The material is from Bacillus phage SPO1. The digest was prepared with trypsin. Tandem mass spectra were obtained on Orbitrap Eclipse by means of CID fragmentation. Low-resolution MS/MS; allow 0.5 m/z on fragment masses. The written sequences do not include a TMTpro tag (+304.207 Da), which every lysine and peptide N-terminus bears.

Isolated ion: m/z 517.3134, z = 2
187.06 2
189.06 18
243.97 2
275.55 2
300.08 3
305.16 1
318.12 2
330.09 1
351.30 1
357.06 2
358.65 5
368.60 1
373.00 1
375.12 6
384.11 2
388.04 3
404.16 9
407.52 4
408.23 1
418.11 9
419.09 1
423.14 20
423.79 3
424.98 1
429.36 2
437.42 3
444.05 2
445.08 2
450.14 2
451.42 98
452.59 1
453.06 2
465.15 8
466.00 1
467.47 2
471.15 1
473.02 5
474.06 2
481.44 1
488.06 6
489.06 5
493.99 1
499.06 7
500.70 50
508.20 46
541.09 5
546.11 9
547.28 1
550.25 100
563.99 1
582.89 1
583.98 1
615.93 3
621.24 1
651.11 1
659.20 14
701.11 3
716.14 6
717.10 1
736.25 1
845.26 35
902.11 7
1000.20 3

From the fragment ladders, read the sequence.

For the precursor at m/z 517.3134 in charge state 2+, the neutral mass is 1032.612 Da.

Take water plus a proton (19.018) as the start and read the y series from the C-terminus:
y2 189.06: +170.04 = perhaps A + V, or G + L/I (order unknown)
y ion 375.12: +186.06 = perhaps W, or A + D, or E + G, or S + V (order unknown)
y ion 488.06: +112.94 = L/I
Last y ion to whole peptide (MH+): 545.56 = perhaps L/I + Q, after taking off the terminal +304.21 (order unknown)

From the N-terminus, the b series, with one proton (1.007) as its origin:
b1 418.11: +417.10 = L/I with the terminal +304.21
b2 546.11: +128.00 = Q
b3 659.20: +113.09 = L/I
b4 716.14: +56.94 = G
b5 845.26: +129.12 = E
Subtracting water and the last b ion from MH+: 170.35 = perhaps A + V, or G + L/I (order unknown)

Reading, N- to C-terminus: LQLGE[170.04 Da] (unresolved stretches are given as masses). Any L could be I.

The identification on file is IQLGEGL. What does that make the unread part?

170.04 Da is GL, whose residues add up to 170.106.
Total: 1032.614 Da calculated, 1032.612 Da from the precursor.

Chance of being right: 99%
Annotated peaks: 508.20 (precursor-18^2); 845.26 (b5); 189.06 (y2); 659.20 (b3); 418.11 (b1); 546.11 (b2); 375.12 (y4); 716.14 (b4); 488.06 (y5); 357.06 (y4-18); 419.09 (b1 isotope); 717.10 (b4 isotope); 547.28 (b2 isotope)